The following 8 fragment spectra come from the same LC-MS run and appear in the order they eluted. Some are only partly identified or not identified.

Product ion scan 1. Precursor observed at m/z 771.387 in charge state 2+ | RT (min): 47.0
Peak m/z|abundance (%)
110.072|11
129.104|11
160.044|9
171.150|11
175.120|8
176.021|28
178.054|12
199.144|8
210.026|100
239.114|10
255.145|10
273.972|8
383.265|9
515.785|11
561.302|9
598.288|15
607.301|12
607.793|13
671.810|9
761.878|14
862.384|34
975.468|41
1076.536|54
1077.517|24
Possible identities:
  VVEHTIDADTTSPR isolated at M+1 [0.99]
Calculated mass: 1539.7529 Da
Share of listed intensity explained: 52%
Cleavages seen: 7 of 13
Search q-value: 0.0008
Precursor neutral mass: 1540.759 Da (M+1 peak)
Fragment matches:
ion	m/z
y10+	1076.536
y9+	975.468
y8+	862.384
y11-H2O++	598.288
prec-H2O++	761.878
y11++	607.301
a2+	171.150
imm. H	110.072
y2-NH3+	255.145
internal HT	239.114
y5+	561.302
y12++	671.810
y1+	175.120
b2+	199.144

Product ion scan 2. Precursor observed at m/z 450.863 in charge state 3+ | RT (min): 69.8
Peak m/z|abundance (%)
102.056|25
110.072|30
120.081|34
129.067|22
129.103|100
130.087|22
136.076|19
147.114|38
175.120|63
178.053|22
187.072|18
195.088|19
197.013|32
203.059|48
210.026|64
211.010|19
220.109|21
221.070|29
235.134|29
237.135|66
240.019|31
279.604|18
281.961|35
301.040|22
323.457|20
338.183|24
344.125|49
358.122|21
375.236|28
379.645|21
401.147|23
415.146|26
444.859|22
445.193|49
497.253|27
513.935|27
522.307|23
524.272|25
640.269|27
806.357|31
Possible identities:
  AGSGFQENFTVR plus a calcium ion in place of two protons (+37.947 Da), site not determined [0.40]
  another sequence or form [0.60]
Precursor neutral mass: 1349.567 Da
Fragment matches:
ion	m/z
y1+	175.120
prec-NH3+++	445.193
imm. F	120.081
y3+	375.236
y11++	640.269
y4+	522.307
prec-H2O+++	444.859
b2+	129.067

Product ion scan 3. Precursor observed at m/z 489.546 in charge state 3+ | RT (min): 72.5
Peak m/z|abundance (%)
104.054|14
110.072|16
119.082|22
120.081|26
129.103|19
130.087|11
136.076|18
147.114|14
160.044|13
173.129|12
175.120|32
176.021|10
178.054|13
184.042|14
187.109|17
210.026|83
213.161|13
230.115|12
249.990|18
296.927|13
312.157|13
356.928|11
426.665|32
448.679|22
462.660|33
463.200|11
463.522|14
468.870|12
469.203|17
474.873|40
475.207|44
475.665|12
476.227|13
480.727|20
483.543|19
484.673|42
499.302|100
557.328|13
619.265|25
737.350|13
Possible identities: unidentified
Precursor neutral mass: 1465.616 Da

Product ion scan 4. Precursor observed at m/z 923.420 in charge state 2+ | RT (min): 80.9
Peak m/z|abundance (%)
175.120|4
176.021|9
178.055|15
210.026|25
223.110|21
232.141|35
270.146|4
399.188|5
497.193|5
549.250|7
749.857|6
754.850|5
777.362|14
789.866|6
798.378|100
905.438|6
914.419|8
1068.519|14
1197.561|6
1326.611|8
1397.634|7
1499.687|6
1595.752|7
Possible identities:
  SYPTAEEYKLDMAN[+0.9840]GR [0.99]
Calculated mass: 1844.8251 Da
Share of listed intensity explained: 80%
Cleavages seen: 11 of 15
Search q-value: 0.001
Precursor neutral mass: 1844.825 Da
Fragment matches:
ion	m/z
y14++	798.378
y2+	232.141
a2+	223.110
y9+	1068.519
y7+	777.362
y11+	1326.611
prec-H2O++	914.419
y12+	1397.634
y14+	1595.752
y5+	549.250
y13++	749.857
y10+	1197.561
b13+	1499.687
y14-NH3++	789.866
internal PTAE	399.188
internal PTA	270.146
y1+	175.120

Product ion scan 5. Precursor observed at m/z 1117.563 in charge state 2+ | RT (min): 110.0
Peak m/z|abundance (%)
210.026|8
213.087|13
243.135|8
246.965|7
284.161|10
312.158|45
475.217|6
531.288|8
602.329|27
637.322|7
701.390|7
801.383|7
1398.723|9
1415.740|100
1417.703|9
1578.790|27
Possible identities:
  ELTPDVYPMTSNALVAAANQK isolated at M+1 [0.90]
Calculated mass: 2232.1096 Da
Share of listed intensity explained: 86%
Cleavages seen: 6 of 20
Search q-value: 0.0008
Precursor neutral mass: 2233.111 Da (M+1 peak)
Fragment matches:
ion	m/z
y14+	1415.740
internal PDV	312.158
y6+	602.329
y15+	1578.790
internal PD	213.087
y14-NH3+	1398.723
b2+	243.135
y5+	531.288
y7+	701.390
b6-H2O+	637.322
internal PDVY	475.217

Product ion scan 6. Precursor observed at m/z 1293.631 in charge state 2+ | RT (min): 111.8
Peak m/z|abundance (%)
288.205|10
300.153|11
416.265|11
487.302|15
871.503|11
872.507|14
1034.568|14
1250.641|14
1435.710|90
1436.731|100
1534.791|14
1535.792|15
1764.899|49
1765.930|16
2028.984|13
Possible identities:
  GELAGETYTQVGQTDYAAEIAQIR isolated at M+2 [0.65]
  GELAGETYTQ[+0.9840]VGQTDYAAEIAQIR isolated at M+1 [0.20]
  another sequence or form [0.15]
The 1 Da shift has two readings: isotope or deamidation.
Precursor neutral mass: 2585.247 Da (M+2 peak)
Fragment matches (best match):
ion	m/z
y13+	1435.710
y14+ isotope	1535.792
y4+	487.302
y9+	1034.568
y14+	1534.791
y11+	1250.641
y8+ isotope	872.507
y3+	416.265
y8+	871.503
b3+	300.153
y2+	288.205

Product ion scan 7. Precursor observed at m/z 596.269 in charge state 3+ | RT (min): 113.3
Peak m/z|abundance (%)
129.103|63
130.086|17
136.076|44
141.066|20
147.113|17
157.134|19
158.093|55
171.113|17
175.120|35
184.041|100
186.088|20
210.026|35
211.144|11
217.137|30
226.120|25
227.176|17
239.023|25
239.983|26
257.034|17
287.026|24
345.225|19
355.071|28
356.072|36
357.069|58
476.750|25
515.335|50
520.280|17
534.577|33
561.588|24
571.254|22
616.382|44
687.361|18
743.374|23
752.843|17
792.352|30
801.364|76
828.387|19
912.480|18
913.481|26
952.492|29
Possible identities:
  NAPADWADLLKDEYK with a calcium ion in place of two protons (+37.947 Da); the site is not settled [0.40]
  another sequence or form [0.60]
Precursor neutral mass: 1785.785 Da
Fragment matches:
ion	m/z
y13++	801.364
y1-H2O+	129.103
a2+	158.093
imm. Y	136.076
y13+++	534.577
y13-H2O++	792.352
b2+	186.088
y1+	147.113
y12++	752.843
y1-NH3+	130.086

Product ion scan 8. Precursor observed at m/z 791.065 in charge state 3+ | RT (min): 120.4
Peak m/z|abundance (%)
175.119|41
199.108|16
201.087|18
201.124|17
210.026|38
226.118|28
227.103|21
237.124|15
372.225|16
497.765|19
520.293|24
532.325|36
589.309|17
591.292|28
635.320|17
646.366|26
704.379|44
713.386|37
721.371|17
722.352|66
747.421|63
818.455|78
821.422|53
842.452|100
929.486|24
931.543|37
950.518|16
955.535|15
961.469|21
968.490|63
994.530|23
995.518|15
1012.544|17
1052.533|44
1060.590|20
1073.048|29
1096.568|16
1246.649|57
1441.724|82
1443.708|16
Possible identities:
  GPAPENLHIPTFQFVSDTMIR isolated at M+1 [0.85]
  another sequence or form [0.15]
Calculated mass: 2369.1838 Da
Share of listed intensity explained: 39%
Cleavages seen: 8 of 20
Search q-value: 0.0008
Precursor neutral mass: 2370.173 Da (M+1 peak)
Fragment matches:
ion	m/z
y12+	1441.724
y6+	722.352
y8+	968.490
y7+	821.422
internal PENLHI	704.379
y1+	175.119
y18++	1073.048
internal PENLH	591.292
b3+	226.118
b9+	929.486
y4+	520.293
y12++	721.371
y5+	635.320

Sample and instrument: Digestion: trypsin. Instrument: Q Exactive.